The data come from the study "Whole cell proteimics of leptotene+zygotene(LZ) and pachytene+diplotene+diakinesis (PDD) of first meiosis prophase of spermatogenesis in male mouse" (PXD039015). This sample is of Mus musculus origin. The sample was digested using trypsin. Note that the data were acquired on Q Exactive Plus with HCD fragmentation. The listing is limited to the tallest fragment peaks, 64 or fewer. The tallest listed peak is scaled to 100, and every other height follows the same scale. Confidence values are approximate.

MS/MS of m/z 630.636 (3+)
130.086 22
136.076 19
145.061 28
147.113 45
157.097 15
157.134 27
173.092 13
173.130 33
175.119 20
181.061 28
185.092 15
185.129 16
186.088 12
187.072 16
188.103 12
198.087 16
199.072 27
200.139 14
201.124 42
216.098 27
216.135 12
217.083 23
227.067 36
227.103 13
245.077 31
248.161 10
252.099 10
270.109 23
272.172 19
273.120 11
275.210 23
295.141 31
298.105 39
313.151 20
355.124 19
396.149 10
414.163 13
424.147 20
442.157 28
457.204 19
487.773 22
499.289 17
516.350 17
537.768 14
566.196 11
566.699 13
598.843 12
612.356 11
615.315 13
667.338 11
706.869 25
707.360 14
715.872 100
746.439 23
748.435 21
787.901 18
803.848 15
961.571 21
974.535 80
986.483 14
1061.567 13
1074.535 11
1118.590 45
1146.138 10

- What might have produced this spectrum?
  1) EDAGSPSQGSPETMQLKK, very high

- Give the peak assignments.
  147.113: y1 +K
275.210: y2 +K
516.350: y4 +QL
748.435: y6 +TM
974.535: y8 +PE
487.773: y8(2+)
1061.567: y9 +S
1118.590: y10 +G
667.338: y12(2+) +SQ
715.872: y13(2+) +P
787.901: y15(2+) +GS
245.077: b2 +ED
130.086: y1-NH3
615.315: y11-NH3(2+)
706.869: y13-H2O(2+)
707.360: y13-NH3(2+)
227.067: b2-H2O
298.105: b3-H2O
355.124: b4-H2O
442.157: b5-H2O
217.083: a2
145.061: internal-GS
157.097: internal-SP-CO
185.092: internal-SP
186.088: internal-QG
187.072: internal-DA
188.103: internal-SQ-CO
198.087: internal-SQ-H2O
216.098: internal-SQ
227.103: internal-PE
273.120: internal-SQG
295.141: internal-PSQ-H2O
313.151: internal-PSQ
457.204: internal-PSQGS